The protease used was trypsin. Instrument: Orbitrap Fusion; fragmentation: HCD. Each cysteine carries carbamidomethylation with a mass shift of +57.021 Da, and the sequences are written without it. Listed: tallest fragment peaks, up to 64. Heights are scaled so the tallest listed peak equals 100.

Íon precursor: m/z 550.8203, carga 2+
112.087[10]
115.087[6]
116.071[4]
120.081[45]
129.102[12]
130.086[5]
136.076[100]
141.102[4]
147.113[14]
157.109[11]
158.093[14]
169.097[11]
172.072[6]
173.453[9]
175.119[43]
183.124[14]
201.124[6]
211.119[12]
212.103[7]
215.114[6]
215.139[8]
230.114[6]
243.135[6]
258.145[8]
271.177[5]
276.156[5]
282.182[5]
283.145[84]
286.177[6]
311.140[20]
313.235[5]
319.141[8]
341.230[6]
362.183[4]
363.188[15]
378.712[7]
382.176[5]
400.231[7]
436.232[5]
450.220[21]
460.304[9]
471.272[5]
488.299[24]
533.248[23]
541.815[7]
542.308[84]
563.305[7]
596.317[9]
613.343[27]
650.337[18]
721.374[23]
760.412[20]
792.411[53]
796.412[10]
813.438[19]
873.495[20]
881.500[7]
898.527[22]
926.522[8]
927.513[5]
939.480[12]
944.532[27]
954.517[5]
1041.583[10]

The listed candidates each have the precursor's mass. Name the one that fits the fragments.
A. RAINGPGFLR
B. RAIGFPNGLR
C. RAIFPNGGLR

C, RAIFPNGGLR.

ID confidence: confident
Marked peaks: prec-NH3++ 542.308, imm. F 120.081, y1+ 175.119, y9+ 944.532, y6+ 613.343, b4+ 488.299, a9+ 898.527, y7+ 760.412, y8+ 873.495, b8+ 813.438, y1-NH3+ 158.093, b2-NH3+ 211.119, y1-H2O+ 157.109, imm. R-NH3 112.087, b8-NH3+ 796.412, a4+ 460.304, y6-NH3+ 596.317, b9+ 926.522, prec-H2O++ 541.815, b7++ 378.712, b3+ 341.230, y2-NH3+ 271.177, a3+ 313.235, y9-NH3+ 927.513, b4-NH3+ 471.272
Looks chimeric with: YFAASLSSEK, charge 2, m/z 551.77; its peaks: y1+ 147.113, y2+ 276.156, b2+ 311.140, y3+ 363.188, b3+ 382.176, y4+ 450.220, y5+ 563.305, y6+ 650.337, y7+ 721.374, y8+ 792.411, y9+ 939.480